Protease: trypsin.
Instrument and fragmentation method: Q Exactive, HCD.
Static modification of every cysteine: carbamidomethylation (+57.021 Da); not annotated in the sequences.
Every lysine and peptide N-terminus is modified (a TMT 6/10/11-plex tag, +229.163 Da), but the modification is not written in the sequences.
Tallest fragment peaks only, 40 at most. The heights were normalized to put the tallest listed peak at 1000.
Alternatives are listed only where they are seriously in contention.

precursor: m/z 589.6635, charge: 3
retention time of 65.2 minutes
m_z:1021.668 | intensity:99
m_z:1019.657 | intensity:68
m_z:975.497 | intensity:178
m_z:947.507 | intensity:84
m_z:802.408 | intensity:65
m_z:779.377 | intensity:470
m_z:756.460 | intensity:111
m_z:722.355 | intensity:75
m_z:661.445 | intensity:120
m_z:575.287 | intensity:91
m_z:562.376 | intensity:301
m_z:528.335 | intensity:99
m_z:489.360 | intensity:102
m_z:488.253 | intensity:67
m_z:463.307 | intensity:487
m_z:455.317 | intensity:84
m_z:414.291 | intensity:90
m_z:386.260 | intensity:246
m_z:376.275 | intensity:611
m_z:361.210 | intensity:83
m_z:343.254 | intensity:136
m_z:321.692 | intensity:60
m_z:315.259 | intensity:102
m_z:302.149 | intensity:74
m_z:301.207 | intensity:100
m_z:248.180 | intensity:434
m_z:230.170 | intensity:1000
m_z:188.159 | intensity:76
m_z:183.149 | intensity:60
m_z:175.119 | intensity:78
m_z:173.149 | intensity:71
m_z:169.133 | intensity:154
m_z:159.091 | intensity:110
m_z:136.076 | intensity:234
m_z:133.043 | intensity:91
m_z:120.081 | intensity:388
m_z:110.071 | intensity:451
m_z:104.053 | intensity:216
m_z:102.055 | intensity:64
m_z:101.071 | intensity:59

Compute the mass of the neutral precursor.
In daltons, 1765.969, from (m/z − 1.00728) × 3.

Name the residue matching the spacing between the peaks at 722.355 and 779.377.
The residue mass of glycine (G) is 57.021, which matches the gap of 57.022.

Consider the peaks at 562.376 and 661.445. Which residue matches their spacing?
A residue mass of 99.068, that of valine (V), matches the observed gap of 99.069.

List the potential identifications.
EESFGPVMVVSK
Confidence: 0.99

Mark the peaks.
y1 (376.275) | y2 (463.307) | y3 (562.376) | y4 (661.445) | b2 (488.253) | b3 (575.287) | b4 (722.355) | b5 (779.377) | b7 (975.497) | a7 (947.507) | FGP internal (302.149) | immonium E (102.055) | immonium M (104.053) | immonium F (120.081) | tag ion (230.170)

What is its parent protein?
10-formyltetrahydrofolate dehydrogenase (ALDH1L2, A0A669BW49), residues 827 to 838.

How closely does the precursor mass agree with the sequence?
A theoretical m/z of 589.6636 puts the error at -0.2 ppm.

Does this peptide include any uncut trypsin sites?
Zero missed sites.

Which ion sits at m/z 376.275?
Peak m/z 376.275 -> y1: the last residue (K), charge 1+.